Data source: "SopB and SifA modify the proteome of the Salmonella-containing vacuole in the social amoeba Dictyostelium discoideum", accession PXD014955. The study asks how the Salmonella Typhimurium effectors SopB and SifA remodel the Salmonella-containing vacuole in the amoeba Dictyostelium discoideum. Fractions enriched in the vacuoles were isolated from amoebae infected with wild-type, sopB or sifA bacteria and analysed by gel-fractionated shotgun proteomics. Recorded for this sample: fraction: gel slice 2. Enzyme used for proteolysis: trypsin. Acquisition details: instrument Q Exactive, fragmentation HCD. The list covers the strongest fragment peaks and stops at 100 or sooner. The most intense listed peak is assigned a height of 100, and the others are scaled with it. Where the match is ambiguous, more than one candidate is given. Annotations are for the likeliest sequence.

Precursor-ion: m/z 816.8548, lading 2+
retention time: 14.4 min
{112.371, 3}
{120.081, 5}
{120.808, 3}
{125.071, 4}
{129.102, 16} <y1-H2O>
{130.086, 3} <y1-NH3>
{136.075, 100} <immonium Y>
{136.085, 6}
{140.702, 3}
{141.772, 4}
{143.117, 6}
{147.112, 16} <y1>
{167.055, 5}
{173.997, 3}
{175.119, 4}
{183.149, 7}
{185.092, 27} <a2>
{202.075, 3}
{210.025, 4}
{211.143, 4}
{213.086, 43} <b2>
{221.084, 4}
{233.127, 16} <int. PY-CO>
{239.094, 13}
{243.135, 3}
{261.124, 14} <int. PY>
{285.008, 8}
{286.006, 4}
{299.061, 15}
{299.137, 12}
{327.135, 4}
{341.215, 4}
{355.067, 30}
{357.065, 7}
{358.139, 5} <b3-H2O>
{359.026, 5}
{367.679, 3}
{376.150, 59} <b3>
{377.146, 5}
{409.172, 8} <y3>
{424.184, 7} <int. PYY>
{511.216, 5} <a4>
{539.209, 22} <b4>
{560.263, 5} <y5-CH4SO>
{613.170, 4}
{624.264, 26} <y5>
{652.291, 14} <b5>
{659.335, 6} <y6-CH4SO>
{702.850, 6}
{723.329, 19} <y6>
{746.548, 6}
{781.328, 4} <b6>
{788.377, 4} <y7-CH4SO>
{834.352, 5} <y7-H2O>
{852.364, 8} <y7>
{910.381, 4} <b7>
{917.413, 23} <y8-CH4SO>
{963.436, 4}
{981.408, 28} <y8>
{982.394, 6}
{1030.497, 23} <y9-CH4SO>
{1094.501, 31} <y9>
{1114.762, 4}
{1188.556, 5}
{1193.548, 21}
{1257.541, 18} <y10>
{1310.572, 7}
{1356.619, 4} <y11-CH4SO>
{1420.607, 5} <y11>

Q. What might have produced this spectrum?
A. DPYYLEEVSQM(+15.99)DK
Certainty: 99%

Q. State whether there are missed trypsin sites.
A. None.

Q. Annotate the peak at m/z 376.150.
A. The annotation at m/z 376.150 is b3, which stands for the first 3 residues (DPY), charge 1+.

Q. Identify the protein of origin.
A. TPR repeat-containing protein DDB_G0287407 (DDB_G0287407, Q54KD0, Dictyostelium discoideum), residues 509 to 521.